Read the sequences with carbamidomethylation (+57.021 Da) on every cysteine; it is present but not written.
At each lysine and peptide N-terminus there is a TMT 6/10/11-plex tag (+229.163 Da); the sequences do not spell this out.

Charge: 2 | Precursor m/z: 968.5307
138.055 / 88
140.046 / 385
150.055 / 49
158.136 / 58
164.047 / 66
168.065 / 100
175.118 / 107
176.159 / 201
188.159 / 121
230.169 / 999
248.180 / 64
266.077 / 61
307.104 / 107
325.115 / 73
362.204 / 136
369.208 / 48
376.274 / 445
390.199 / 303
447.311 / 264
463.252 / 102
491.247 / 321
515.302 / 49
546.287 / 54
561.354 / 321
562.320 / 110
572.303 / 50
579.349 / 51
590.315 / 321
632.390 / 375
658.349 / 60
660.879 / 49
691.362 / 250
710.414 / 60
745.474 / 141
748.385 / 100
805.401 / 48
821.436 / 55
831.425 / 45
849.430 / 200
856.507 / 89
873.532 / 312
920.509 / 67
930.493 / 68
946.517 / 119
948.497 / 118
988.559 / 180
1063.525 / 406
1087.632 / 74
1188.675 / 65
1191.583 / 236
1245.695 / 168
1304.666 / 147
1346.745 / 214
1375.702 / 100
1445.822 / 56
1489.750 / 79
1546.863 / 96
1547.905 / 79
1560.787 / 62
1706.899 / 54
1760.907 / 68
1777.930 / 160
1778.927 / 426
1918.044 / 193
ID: CTVTGTVDQIANAK (confidence 0.99)
Modified residues: only the fixed ones
Formula: C76[13C]8H144N20[15N]2O27S
Monoisotopic mass: 1935.0501 Da
Mass error: -1.7 ppm
Explained intensity: 70%
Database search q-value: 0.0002
Organism: Nematostella vectensis
Measured neutral mass: 1935.047 Da
Order not shown by the fragments: none
Identified fragments:
138.055 / 88 ?
140.046 / 385 ?
150.055 / 49 ?
158.136 / 58 ?
164.047 / 66 ?
168.065 / 100 ?
175.118 / 107 ?
176.159 / 201 ?
188.159 / 121 ?
230.169 / 999 whole tag
248.180 / 64 ?
266.077 / 61 ?
307.104 / 107 ?
325.115 / 73 ?
362.204 / 136 a1
369.208 / 48 ?
376.274 / 445 y1
390.199 / 303 b1
447.311 / 264 y2
463.252 / 102 a2
491.247 / 321 b2
515.302 / 49 ?
546.287 / 54 ?
561.354 / 321 y3
562.320 / 110 a3
572.303 / 50 b3-18
579.349 / 51 ?
590.315 / 321 b3
632.390 / 375 y4
658.349 / 60 ?
660.879 / 49 ?
691.362 / 250 b4
710.414 / 60 ?
745.474 / 141 y5
748.385 / 100 b5
805.401 / 48 ?
821.436 / 55 a6
831.425 / 45 b6-18
849.430 / 200 b6
856.507 / 89 y6-17
873.532 / 312 y6
920.509 / 67 a7
930.493 / 68 b7-18
946.517 / 119 ?
948.497 / 118 b7
988.559 / 180 y7
1063.525 / 406 b8
1087.632 / 74 y8
1188.675 / 65 y9
1191.583 / 236 b9
1245.695 / 168 y10
1304.666 / 147 b10
1346.745 / 214 y11
1375.702 / 100 b11
1445.822 / 56 y12
1489.750 / 79 b12
1546.863 / 96 y13
1547.905 / 79 ?
1560.787 / 62 b13
1706.899 / 54 ?
1760.907 / 68 ?
1777.930 / 160 ?
1778.927 / 426 ?
1918.044 / 193 ?

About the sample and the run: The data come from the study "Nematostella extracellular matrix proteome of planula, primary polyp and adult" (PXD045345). organism=Nematostella vectensis. Digestion was done with trypsin. Data were collected on Q Exactive.